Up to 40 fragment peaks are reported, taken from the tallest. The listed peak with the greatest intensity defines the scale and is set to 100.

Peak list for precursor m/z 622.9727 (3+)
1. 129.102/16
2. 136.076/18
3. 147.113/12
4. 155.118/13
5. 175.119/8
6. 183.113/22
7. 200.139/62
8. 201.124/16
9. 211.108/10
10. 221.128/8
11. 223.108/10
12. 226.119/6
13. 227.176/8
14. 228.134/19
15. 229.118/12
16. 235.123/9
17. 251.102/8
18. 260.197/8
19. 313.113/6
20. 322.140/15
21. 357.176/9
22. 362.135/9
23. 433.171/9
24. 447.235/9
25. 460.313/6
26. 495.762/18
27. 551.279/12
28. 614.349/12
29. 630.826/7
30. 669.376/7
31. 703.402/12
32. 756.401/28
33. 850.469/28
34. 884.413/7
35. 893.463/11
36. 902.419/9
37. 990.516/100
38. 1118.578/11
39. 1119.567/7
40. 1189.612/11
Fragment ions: 175.119 is y1+ +R, 669.376 is y5+, 756.401 is y6+ +S, 893.463 is y7+ +H, 447.235 is y7++, 990.516 is y8+ +P, 495.762 is y8++, 1118.578 is y9+ +Q, 1189.612 is y10+ +A, 630.826 is y11++ +A, 228.134 is b2+ +NL, 357.176 is b3+ +E, 551.279 is y9-NH3++, 211.108 is b2-NH3+, 200.139 is a2+, 223.108 is int. SY-CO, 226.119 is int. QP, 251.102 is int. SY, 322.140 is int. SYA, 136.076 is Imm-Y
ID: NLESYAAQPHSFVFTR
How sure: strong
Other possibilities: -
Mods: none
Monoisotopic mass: 1865.9060 Da
Cleavages seen: 10 of 15
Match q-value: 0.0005
Source protein: Suppressor of SWI4 1 homolog (Ppan, Q91YU8)
Order not shown by the fragments: N1-L2, S4-Y5, F12-T15

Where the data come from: The sample under study is from Mus musculus. The sample: strain: RAW264.7; material: macrophage cell line whole-cell lysate; time: 20 minutes; extract: anti-Gpr54 immunoprecipitation, on-bead tryptic digest. Digestion protease: trypsin. MS/MS on Q Exactive, fragmentation by HCD.